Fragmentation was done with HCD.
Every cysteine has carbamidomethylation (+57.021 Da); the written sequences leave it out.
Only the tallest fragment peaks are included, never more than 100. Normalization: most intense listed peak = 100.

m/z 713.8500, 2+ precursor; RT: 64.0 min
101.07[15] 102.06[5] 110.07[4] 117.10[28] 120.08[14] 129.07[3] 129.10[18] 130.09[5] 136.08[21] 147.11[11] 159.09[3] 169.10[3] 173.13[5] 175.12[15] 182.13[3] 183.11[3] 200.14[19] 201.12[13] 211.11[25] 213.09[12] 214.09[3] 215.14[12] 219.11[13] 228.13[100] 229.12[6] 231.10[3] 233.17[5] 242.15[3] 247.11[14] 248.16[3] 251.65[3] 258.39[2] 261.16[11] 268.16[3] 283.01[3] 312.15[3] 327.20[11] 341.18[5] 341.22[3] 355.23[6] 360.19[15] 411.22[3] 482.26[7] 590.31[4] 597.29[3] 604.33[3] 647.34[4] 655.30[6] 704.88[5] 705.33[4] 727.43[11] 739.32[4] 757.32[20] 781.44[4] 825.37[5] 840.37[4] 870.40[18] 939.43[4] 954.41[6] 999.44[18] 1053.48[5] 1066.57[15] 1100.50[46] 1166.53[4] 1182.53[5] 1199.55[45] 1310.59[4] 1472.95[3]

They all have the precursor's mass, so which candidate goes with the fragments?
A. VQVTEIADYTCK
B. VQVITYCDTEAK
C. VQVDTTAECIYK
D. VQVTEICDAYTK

VQVTEICDAYTK, labeled D. b and y ions with a match: 8 for A, 5 for B, 5 for C and 12 for D.

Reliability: very high
Peaks accounted for:
b2 228.13
y9 1100.50
y10 1199.55
b2-NH3 211.11
Y immonium 136.08
y6 757.32
a2 200.14
y1-H2O 129.10
y7 870.40
y8 999.44
Q immonium 101.07
int VT 201.12
int TE-H2O 213.09
b3 327.20
y1 147.11
y4 482.26
y11-H2O²⁺ 655.30
y10-NH3 1182.53
E immonium 102.06
y1-NH3 130.09
int VT-CO 173.13
precursor-NH3²⁺ 705.33
y11-NH3 1310.59
int TE 231.10
y2 248.16
y3 411.22
int VT-H2O 183.11
y5 597.29